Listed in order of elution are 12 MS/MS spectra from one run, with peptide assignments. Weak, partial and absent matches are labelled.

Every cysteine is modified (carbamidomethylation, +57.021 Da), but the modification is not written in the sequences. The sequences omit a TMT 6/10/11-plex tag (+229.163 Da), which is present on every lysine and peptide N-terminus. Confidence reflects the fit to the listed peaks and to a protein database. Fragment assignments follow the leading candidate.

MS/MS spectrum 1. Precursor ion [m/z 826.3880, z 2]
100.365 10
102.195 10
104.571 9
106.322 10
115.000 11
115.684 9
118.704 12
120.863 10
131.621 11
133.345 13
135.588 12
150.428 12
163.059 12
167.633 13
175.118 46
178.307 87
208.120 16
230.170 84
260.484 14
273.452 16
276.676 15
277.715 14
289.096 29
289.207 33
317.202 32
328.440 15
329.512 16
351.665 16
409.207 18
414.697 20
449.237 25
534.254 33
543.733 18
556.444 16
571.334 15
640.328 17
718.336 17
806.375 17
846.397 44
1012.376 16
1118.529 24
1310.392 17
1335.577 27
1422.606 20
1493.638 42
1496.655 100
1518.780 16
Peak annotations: tag ion (230.170), y(1) (175.118), b(6) (846.397), b(3) (534.254), a(1) (289.207), b(1) (317.202), y(11) (1335.577), a(2) (449.237), y(9) (1118.529), y(6) (806.375), b(5) (718.336)
Ranking: {"SCGPSQCQETIR": "55%"}

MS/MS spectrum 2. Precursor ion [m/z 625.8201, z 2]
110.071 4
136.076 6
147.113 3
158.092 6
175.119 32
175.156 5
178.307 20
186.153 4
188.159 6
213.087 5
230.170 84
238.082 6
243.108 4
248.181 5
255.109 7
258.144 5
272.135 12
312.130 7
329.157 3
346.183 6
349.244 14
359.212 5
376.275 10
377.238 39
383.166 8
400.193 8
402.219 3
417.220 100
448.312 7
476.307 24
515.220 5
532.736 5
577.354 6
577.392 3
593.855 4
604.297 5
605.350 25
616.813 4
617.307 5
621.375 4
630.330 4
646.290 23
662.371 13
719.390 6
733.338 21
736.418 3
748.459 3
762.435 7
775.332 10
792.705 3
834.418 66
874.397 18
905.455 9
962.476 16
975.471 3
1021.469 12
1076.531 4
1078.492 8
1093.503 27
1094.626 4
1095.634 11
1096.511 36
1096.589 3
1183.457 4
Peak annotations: y(4) (417.220), tag ion (230.170), b(6) (834.418), b(1) (377.238), y(1) (175.119), b(3) (605.350), b(2) (476.307), y(7) (646.290), y(9) (874.397), b(8) (962.476), a(1) (349.244), b(4) (662.371), y(2)-17 (272.135), y(8) (775.332), b(7) (905.455), y(4)-17 (400.193), a(2) (448.312), y(1)-17 (158.092), a(3) (577.354), b(5) (719.390), y(3) (346.183), y(5)-17 (515.220), precursor-17(2+) (617.307), internal AGN (243.108), precursor-18(2+) (616.813), y(3)-17 (329.157)
Ranking: {"FVEGGDAGNR": "99%"}
Monoisotopic mass: 1249.6254 Da
Matched intensity: 66%
Bonds covered: 9 of 9

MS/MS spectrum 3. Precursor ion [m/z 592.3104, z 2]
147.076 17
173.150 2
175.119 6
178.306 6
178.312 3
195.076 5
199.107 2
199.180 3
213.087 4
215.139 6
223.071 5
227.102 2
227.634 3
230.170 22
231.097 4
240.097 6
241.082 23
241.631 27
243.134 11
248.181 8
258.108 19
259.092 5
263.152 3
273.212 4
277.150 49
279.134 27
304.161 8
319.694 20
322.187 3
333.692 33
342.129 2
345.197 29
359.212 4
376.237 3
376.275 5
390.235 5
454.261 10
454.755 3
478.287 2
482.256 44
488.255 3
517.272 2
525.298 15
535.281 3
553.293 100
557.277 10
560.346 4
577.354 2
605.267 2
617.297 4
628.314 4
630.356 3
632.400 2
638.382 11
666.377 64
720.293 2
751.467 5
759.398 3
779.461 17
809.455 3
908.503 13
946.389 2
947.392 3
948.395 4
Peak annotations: b(3) (553.293), b(4) (666.377), b(2) (482.256), b(4)(2+) (333.692), b(1) (345.197), tag ion (230.170), y(2)-18 (258.108), y(1) (147.076), b(5) (779.461), a(3) (525.298), b(6) (908.503), internal LE (243.134), a(4) (638.382), a(2) (454.261), internal LE-28 (215.139), b(5)(2+) (390.235), y(2)-17 (259.092), a(5) (751.467), b(6)(2+) (454.755), b(3)-18 (535.281), internal HAL (322.187)
Ranking: {"DHALLEEQ": "99%"}
Monoisotopic mass: 1182.6084 Da
Matched intensity: 60%
Bonds covered: 7 of 7

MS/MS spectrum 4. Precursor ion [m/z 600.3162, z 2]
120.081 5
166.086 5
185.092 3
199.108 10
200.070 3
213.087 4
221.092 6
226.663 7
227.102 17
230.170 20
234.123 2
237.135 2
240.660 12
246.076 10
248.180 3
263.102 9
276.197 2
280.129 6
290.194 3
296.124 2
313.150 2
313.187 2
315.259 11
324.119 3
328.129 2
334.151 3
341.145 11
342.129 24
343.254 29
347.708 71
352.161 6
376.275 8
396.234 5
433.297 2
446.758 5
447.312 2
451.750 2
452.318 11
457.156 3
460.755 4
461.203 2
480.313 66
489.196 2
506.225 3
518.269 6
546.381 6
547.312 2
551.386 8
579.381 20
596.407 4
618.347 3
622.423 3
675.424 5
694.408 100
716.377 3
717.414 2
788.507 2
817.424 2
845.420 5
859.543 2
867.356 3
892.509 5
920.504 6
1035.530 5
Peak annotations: b(4) (694.408), b(4)(2+) (347.708), b(2) (480.313), b(1) (343.254), internal DPE (342.129), tag ion (230.170), b(3) (579.381), internal PE (227.102), a(2) (452.318), a(1) (315.259), internal PEN (341.145), internal PE-28 (199.108), y(2)-17 (263.102), a(3) (551.386), b(6) (920.504), y(2) (280.129), internal HVD (352.161), immonium F (120.081), y(1) (166.086), b(5)(2+) (396.234), a(6) (892.509), b(6)(2+) (460.755), internal DP (213.087), internal DPE-18 (324.119), internal DP-28 (185.092), y(4) (506.225), internal HV (237.135), y(4)-17 (489.196), b(6)-18(2+) (451.750)
Ranking: {"LHVDPENF": "99%"}
Monoisotopic mass: 1198.6185 Da
Matched intensity: 78%
Bonds covered: 7 of 7

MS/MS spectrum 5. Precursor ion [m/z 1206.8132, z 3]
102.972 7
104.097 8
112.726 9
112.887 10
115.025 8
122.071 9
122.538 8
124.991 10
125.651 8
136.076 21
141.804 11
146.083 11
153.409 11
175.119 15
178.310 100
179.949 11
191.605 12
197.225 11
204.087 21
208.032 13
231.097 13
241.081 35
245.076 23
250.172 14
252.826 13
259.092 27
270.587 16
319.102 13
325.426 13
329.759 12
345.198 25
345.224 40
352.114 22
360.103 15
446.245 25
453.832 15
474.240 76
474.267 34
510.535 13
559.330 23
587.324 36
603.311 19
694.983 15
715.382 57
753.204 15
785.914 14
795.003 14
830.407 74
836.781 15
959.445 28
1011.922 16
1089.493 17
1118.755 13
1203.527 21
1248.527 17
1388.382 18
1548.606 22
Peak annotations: b(2) (474.240), b(5) (830.407), b(4) (715.382), y(3) (345.224), b(3) (587.324), internal EE-18 (241.081), y(4) (474.267), b(6) (959.445), internal EE (259.092), a(2) (446.245), b(1) (345.198), a(3) (559.330), internal DE (245.076), b(11) (1548.606), immonium Y (136.076), b(8) (1203.527), y(5) (603.311), y(10) (1248.527), internal EDD (360.103), y(1) (175.119), internal EE-28 (231.097)
Ranking: {"DEIQDEEDDDDYVDEGEEEEEEEEEGLR isolated at M+1": "90%"}
Monoisotopic mass: 3616.4183 Da
Matched intensity: 54%
Bonds covered: 13 of 27

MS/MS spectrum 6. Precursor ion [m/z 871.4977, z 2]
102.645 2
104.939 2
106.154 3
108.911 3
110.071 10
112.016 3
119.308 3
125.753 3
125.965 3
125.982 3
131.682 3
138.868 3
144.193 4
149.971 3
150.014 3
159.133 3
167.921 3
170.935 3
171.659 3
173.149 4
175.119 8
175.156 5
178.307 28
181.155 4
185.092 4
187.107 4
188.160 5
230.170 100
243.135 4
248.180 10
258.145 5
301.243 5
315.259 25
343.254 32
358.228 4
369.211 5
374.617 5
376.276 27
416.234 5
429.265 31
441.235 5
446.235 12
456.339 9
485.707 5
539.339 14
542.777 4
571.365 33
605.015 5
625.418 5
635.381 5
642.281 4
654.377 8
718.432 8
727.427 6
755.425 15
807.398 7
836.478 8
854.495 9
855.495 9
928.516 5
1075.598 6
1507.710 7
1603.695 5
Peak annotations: tag ion (230.170), b(3) (571.365), b(1) (343.254), y(1) (376.276), a(1) (315.259), y(2) (539.339), b(2) (456.339), b(4) (718.432), b(7) (1075.598)
Ranking: {"ILDFQTQQYK": "99%"}
Monoisotopic mass: 1740.9816 Da
Matched intensity: 44%
Bonds covered: 7 of 9

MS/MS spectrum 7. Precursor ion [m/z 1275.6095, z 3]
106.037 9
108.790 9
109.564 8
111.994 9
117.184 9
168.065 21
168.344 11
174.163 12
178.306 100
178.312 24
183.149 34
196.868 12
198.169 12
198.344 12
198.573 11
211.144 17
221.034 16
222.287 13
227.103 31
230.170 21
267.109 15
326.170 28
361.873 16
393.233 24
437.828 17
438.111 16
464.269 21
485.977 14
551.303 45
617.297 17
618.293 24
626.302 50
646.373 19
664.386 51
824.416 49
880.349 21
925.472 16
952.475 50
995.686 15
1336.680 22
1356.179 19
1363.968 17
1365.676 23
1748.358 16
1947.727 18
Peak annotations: b(4) (664.386), b(6) (952.475), b(5) (824.416), b(3) (551.303), internal VEP (326.170), b(1) (393.233), tag ion (230.170), b(2) (464.269), b(4)-18 (646.373)
Ranking: {"YASICQQNGLVPIVEPEVLPDGDHDLEHCQY": "60%"}

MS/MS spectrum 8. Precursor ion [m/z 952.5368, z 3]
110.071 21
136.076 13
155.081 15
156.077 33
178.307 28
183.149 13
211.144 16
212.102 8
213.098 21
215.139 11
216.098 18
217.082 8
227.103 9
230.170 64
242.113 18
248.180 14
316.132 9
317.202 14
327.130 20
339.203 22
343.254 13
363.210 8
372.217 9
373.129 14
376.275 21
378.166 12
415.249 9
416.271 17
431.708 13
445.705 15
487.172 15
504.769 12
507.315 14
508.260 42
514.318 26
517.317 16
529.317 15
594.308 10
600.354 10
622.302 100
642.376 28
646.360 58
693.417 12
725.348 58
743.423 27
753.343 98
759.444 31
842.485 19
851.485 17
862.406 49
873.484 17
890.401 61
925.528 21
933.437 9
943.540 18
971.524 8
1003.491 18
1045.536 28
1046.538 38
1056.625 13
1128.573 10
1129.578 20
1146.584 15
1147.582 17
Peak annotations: tag ion (230.170), b(5) (642.376), b(6) (743.423), b(4) (514.318), y(1) (376.275), b(8)-18 (925.528), b(7) (842.485), b(8) (943.540), y(6) (851.485), y(2) (507.315), b(9) (1056.625), y(4) (693.417), b(3) (415.249)
Ranking: {"AGGVQTVTLIPGDGIGPEISASVMK": "90%"}
Monoisotopic mass: 2854.5880 Da
Matched intensity: 20%
Bonds covered: 11 of 24

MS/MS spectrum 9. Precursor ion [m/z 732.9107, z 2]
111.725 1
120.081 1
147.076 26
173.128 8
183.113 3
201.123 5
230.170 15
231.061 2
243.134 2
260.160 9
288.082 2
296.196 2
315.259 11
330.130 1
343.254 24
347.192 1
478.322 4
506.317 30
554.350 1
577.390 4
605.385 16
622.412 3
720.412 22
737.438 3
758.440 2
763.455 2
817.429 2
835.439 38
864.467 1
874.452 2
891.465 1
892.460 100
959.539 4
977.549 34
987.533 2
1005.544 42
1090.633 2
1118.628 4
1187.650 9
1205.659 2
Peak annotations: b(6) (892.460), b(7) (1005.544), b(5) (835.439), a(7) (977.549), b(2) (506.317), y(1) (147.076), b(1) (343.254), b(4) (720.412), b(3) (605.385), tag ion (230.170), a(1) (315.259), b(9)-18 (1187.650), y(2) (260.160), internal IS-28 (173.128), internal IS (201.123), a(2) (478.322), a(3) (577.390), b(8) (1118.628), internal IS-18 (183.113), b(5)-18 (817.429), b(7)-18 (987.533), internal DD (231.061), b(6)-18 (874.452), internal DDG (288.082), b(9) (1205.659), y(2)-17 (243.134), a(8) (1090.633), a(6) (864.467), internal VDD (330.130), y(3) (347.192)
Ranking: {"IYVDDGLISLQ": "99%"}
Monoisotopic mass: 1463.8075 Da
Matched intensity: 96%
Bonds covered: 10 of 10

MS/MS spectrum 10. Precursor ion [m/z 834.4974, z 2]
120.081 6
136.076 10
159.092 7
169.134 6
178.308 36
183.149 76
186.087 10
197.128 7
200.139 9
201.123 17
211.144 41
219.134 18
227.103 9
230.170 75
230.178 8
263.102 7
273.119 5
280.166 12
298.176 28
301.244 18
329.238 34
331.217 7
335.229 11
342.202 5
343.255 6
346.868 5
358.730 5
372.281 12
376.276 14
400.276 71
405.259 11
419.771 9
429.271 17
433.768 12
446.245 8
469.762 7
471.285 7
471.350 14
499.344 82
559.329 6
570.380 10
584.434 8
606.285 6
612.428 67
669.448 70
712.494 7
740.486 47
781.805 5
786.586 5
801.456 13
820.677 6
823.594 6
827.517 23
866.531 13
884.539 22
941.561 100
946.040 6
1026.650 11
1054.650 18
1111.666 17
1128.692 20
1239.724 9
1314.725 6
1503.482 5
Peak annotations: b(9) (941.561), b(3) (499.344), internal PL-28 (183.149), tag ion (230.170), b(2) (400.276), b(5) (669.448), b(4) (612.428), b(6) (740.486), internal PL (211.144), b(1) (329.238), internal PLS (298.176), b(7) (827.517), b(8) (884.539), a(1) (301.244), b(10) (1054.650), y(2) (219.134), y(2)-18 (201.123), y(4) (429.271), b(11) (1111.666), a(3) (471.350), b(8)-18 (866.531), a(2) (372.281), internal PLS-18 (280.166), a(10) (1026.650), internal GQ (186.087), b(12) (1239.724), a(4) (584.434), a(6) (712.494), internal GASG (273.119)
Ranking: {"VAVLGASGGIGQPLSL": "99%"}
Monoisotopic mass: 1666.9821 Da
Matched intensity: 75%
Bonds covered: 13 of 15

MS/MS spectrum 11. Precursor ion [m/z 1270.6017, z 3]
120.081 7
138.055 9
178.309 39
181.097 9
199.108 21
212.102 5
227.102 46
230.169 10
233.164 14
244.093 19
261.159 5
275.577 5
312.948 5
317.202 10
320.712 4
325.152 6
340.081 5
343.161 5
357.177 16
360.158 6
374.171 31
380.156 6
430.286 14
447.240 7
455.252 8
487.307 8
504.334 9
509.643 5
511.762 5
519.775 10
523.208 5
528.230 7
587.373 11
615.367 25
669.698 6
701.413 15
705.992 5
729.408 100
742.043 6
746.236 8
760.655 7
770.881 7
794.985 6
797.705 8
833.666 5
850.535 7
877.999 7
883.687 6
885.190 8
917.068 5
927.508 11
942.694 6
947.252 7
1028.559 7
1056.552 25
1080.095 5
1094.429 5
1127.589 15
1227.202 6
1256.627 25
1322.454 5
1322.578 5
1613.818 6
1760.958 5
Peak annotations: b(5) (729.408), internal FPE (374.171), b(8) (1056.552), b(10) (1256.627), b(4) (615.367), internal ADG (244.093), internal LQD (357.177), b(9) (1127.589), a(5) (701.413), b(2) (430.286), b(7) (927.508), a(4) (587.373), tag ion (230.169), b(1) (317.202), b(3) (487.307), immonium F (120.081), internal PTEAE (528.230), a(8) (1028.559), internal DMI (360.158), internal NEV-18 (325.152), internal NEV (343.161)
Ranking: {"SLGQNPTEAELQDMINEVDADGNGTIDFPEFLT": "90%"}
Monoisotopic mass: 3808.7828 Da
Matched intensity: 51%
Bonds covered: 9 of 32

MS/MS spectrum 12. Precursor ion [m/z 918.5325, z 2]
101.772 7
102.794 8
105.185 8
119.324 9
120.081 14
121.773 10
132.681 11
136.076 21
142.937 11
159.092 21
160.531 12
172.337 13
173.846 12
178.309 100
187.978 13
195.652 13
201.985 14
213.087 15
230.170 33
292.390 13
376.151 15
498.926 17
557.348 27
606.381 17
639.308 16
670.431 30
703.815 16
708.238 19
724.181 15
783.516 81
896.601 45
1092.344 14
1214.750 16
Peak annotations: b(5) (783.516), b(6) (896.601), tag ion (230.170), b(4) (670.431), b(3) (557.348), immonium Y (136.076)
Ranking: {"DLVILLYETALLSSG": "55%"}

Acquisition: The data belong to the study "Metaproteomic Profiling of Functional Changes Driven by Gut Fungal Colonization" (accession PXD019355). Sample species: Mus musculus. Jejunal tissue lysed by bead-beating, trypsin digested, TMT 6-plex labelled, C18 nanoLC 120 min gradient, Orbitrap Fusion Lumos with MS2 and MS3 (SPS) acquisition. Sample conditions: material: jejunal tissue. The protein sample was treated with trypsin for digestion. The mass spectrometer used was Orbitrap Fusion Lumos, with HCD as the fragmentation method.